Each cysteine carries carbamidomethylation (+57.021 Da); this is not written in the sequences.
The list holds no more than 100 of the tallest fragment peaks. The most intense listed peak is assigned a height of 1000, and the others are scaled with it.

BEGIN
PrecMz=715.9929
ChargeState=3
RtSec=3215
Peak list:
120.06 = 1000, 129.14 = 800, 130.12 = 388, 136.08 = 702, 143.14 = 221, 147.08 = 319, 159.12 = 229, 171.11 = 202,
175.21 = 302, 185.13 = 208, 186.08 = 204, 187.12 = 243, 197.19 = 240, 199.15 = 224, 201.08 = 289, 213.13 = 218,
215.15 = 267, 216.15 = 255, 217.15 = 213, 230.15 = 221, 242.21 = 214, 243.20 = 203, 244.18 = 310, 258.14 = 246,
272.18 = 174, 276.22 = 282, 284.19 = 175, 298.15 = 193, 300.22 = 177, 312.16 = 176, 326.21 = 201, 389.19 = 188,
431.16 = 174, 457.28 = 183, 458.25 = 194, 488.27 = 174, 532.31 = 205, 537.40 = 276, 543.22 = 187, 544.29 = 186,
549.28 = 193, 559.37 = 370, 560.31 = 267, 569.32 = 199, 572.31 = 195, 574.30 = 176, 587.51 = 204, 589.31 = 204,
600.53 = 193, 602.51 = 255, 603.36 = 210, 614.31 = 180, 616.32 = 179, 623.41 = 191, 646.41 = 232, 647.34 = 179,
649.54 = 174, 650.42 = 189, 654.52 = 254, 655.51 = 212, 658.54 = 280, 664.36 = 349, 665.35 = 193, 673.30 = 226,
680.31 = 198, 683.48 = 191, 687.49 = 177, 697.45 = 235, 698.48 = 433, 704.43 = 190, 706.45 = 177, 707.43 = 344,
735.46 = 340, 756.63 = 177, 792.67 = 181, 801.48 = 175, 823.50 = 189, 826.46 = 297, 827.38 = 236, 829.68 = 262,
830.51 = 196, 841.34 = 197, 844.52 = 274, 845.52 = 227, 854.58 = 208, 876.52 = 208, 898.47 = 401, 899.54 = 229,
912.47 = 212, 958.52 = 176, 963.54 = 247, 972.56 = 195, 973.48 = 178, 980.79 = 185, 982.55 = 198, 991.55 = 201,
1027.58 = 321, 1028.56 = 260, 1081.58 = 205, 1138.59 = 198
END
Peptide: KDDSISPTFQEYADCLEK - confident
Formula: C92H140N22O35S; Calculated monoisotopic mass: 2144.9572 Da; Mass error: -0.2 ppm; Explained intensity: 30%; Cleavages seen: 12 of 17; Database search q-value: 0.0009; Order taken from the database: K1-D2, D3-I5, P7-T8, C15-L16
Annotation:
147.08 → y1
276.22 → y2
549.28 → y4
664.36 → y5
735.46 → y6
898.47 → y7
1027.58 → y8
244.18 → b2
559.37 → b5
646.41 → b6
844.52 → b8
991.55 → b9
706.45 → b12 2+
129.14 → y1-H2O
532.31 → y4-NH3
826.46 → b8-H2O
120.06 → imm F
136.08 → imm Y
665.35 → y5 isotope
899.54 → y7 isotope
1028.56 → y8 isotope

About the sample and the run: Sample source (organism): Exaiptasia diaphana. Sample details: material: host tissue fraction (symbionts removed). Proteins were digested with trypsin. Peptides were fragmented with HCD and the spectra were recorded on Orbitrap Fusion Lumos. Fragments were measured at unit resolution, so match them within 0.5 m/z.